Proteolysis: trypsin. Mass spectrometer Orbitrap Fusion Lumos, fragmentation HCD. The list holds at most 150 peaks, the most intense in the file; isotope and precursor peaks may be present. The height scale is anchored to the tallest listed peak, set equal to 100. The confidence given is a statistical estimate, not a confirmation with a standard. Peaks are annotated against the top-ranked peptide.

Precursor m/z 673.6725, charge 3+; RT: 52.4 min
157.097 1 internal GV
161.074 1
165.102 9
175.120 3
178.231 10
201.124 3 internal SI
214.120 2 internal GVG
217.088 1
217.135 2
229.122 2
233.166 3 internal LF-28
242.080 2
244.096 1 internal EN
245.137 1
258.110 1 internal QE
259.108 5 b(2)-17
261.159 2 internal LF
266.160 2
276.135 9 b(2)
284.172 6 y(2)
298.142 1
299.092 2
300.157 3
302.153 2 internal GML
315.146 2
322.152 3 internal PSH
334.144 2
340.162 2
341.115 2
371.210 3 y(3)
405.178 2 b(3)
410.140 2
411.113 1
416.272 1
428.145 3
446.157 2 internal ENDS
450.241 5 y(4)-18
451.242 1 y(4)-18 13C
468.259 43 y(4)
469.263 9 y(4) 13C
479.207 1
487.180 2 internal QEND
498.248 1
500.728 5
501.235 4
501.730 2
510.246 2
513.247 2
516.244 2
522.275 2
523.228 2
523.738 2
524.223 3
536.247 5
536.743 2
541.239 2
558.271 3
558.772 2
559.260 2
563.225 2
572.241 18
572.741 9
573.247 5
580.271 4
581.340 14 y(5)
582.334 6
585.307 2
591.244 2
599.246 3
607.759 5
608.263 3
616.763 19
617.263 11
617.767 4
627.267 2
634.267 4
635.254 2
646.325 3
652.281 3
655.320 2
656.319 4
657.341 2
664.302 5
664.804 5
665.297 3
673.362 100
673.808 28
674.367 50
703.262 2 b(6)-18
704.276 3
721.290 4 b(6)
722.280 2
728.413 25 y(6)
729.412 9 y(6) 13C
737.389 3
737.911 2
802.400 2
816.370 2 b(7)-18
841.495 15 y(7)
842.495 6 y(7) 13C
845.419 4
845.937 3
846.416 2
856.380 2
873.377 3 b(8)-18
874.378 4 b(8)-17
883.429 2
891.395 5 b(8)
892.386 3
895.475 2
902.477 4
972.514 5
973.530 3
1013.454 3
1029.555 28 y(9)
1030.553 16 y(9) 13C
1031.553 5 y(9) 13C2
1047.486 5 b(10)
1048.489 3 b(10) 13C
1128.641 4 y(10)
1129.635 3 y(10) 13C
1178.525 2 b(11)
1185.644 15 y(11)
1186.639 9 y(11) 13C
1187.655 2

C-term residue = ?
K = lysine.

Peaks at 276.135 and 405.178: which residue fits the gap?
The difference is 129.043, which corresponds to glutamate (E), residue mass 129.043.

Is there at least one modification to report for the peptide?
None to report.

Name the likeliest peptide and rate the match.
FQENDSIGVGMLFLPSHK (very high)

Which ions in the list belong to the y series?
y2, y3, y4, y5, y6, y7, y9, y10 and y11.

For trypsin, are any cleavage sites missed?
No.